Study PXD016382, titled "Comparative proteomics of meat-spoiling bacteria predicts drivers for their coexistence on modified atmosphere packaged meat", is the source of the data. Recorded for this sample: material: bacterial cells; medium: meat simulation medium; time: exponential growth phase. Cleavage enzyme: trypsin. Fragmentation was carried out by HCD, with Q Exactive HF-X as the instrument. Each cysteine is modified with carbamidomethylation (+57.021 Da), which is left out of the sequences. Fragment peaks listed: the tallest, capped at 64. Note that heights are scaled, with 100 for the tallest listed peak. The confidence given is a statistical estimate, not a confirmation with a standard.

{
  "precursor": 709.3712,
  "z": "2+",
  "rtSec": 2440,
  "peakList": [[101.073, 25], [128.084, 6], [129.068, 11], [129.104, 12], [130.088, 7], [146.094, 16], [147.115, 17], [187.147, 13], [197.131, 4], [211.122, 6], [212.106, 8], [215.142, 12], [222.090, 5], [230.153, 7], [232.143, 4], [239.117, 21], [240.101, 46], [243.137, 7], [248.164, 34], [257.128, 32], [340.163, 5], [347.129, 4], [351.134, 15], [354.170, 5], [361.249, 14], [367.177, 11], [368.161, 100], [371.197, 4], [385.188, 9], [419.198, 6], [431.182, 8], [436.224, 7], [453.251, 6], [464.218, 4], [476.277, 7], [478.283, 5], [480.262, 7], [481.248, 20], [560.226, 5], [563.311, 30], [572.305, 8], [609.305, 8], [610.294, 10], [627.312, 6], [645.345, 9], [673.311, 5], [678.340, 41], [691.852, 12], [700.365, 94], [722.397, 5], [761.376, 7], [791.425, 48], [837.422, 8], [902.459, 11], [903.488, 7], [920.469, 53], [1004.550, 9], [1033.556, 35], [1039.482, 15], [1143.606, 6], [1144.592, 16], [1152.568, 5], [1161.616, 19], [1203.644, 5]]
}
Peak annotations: 147.12 [y1 +K] | 248.16 [y2 +T] | 361.25 [y3 +I] | 476.28 [y4 +D] | 563.31 [y5 +S] | 678.34 [y6 +D] | 791.43 [y7 +I] | 920.47 [y8 +E] | 1033.56 [y9 +L] | 1161.62 [y10 +Q] | 645.35 [y11 2+ +Q] | 257.13 [b2 +QQ] | 385.19 [b3 +Q] | 627.31 [b5 +LE] | 129.10 [y1-H2O] | 130.09 [y1-NH3] | 230.15 [y2-H2O] | 902.46 [y8-H2O] | 1143.61 [y10-H2O] | 1144.59 [y10-NH3] | 572.31 [y10-H2O 2+] | 239.12 [b2-H2O] | 240.10 [b2-NH3] | 367.18 [b3-H2O] | 368.16 [b3-NH3] | 480.26 [b4-H2O] | 481.25 [b4-NH3] | 609.31 [b5-H2O] | 610.29 [b5-NH3] | 722.40 [b6-H2O] | 837.42 [b7-H2O] | 1039.48 [b9-H2O] | 1152.57 [b10-H2O] | 101.07 [a1] | 700.37 [p-H2O 2+] | 187.15 [int. IT-CO] | 197.13 [int. IT-H2O] | 215.14 [int. IT] | 243.14 [int. LE] | 371.20 [int. QLE] | 431.18 [int. IDSD]
First choice: QQQLEIDSDITK - very strong
Modifications: none
Calculated mass: 1416.7096 Da
Cleavages seen: 11 of 11
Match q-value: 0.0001
Taxon: Carnobacterium divergens
Observed mass: 1416.728 Da
Residues whose order the peaks leave open: none